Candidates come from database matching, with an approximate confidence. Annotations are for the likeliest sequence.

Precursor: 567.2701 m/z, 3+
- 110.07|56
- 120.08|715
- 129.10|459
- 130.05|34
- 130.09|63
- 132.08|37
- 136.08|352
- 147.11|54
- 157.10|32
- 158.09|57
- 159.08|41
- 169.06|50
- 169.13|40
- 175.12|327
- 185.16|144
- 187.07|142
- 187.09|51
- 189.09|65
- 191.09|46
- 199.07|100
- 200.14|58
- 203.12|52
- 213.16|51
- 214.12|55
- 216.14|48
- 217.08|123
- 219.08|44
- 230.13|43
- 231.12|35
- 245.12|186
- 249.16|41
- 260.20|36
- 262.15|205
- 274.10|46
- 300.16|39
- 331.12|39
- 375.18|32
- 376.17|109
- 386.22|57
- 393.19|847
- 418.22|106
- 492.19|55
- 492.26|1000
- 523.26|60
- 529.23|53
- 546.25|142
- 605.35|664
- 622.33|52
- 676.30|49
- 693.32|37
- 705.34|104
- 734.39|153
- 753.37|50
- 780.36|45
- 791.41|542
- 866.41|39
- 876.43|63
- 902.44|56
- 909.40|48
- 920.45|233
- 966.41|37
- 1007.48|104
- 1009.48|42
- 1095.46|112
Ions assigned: 175.12 (y1), 262.15 (y2), 393.19 (y3), 492.26 (y4), 605.35 (y5), 734.39 (y6), 791.41 (y7), 920.45 (y8), 1007.48 (y9), 216.14 (b2), 546.25 (b5), 693.32 (b6), 780.36 (b7), 909.40 (b8), 966.41 (b9), 1095.46 (b10), 158.09 (y1-NH3), 245.12 (y2-NH3), 375.18 (y3-H2O), 376.17 (y3-NH3), 902.44 (y8-H2O), 529.23 (b5-NH3), 676.30 (b6-NH3), 159.08 (internal EG-CO), 169.06 (internal EG-H2O), 185.16 (internal LV-CO), 187.07 (internal EG), 189.09 (internal DT-CO), 191.09 (internal MS-CO), 199.07 (internal DT-H2O), 203.12 (internal VM-CO), 213.16 (internal LV), 217.08 (internal DT), 219.08 (internal MS), 231.12 (internal VM), 274.10 (internal SEG), 300.16 (internal GEL), 331.12 (internal DTN), 120.08 (F immonium)
Call: SKDTNFSEGELVMSR
How sure: 65%
Next best: SKDTNFSEGEIVMSR, probability 35%
These differ only by I and L, which have the same mass.

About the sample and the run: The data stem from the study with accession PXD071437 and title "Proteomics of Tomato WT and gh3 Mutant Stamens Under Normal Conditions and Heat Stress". Sample from Solanum lycopersicum. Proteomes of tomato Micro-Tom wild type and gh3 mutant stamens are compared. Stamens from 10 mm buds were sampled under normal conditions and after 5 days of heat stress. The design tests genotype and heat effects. Conditions of this sample: strain: Micro-Tom; material: stamens from 10 mm floral buds. For digestion, trypsin was used. Instrument = Q Exactive.